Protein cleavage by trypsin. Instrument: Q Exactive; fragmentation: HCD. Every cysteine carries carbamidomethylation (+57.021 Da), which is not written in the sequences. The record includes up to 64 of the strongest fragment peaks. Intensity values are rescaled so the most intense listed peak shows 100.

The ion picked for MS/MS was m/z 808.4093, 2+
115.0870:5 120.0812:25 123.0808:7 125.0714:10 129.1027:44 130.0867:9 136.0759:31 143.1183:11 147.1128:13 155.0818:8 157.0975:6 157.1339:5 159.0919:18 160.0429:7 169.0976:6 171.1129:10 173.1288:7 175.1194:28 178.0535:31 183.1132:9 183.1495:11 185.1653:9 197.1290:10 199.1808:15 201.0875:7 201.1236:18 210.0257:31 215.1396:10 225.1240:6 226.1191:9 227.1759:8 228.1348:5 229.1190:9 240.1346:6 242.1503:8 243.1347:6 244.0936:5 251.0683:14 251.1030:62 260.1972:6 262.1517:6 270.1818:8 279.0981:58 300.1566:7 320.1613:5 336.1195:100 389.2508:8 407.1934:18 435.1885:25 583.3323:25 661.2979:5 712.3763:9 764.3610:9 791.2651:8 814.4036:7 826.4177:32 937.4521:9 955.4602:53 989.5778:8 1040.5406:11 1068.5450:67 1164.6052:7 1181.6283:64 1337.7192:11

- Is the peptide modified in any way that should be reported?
  Nope.

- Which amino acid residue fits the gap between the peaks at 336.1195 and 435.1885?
  A residue mass of 99.0684, that of valine (V), matches the observed gap of 99.0690.

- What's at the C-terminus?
  Arginine, i.e. R.

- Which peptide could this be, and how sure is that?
  DYGVLLENEGHTLR
Match confidence: 99%

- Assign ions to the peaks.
  129.10 GV-CO internal
136.08 immonium Y
157.10 GV internal
175.12 y1
197.13 TL-H2O internal
199.18 LL-CO internal
215.14 TL internal
225.12 LE-H2O internal
227.18 LL internal
243.13 LE internal
244.09 EN internal
251.10 a2
270.18 GVL internal
279.10 b2
320.16 YGV internal
336.12 b3
389.25 y3
407.19 a4
435.19 b4
583.33 y5
712.38 y6
826.42 y7
937.45 y8-H2O
955.46 y8
1068.55 y9
1164.61 y10-NH3
1181.63 y10
1337.72 y12

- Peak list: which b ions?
  b2, b3 and b4.

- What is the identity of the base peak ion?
  The signal at m/z 336.1195 is annotated b3: the first 3 residues (DYG), charge 1+.

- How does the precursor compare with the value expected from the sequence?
  That is an error of +2.4 ppm, since the calculated m/z is 808.4074.

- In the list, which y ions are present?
  y1, y3, y5, y6, y7, y8, y9, y10 and y12.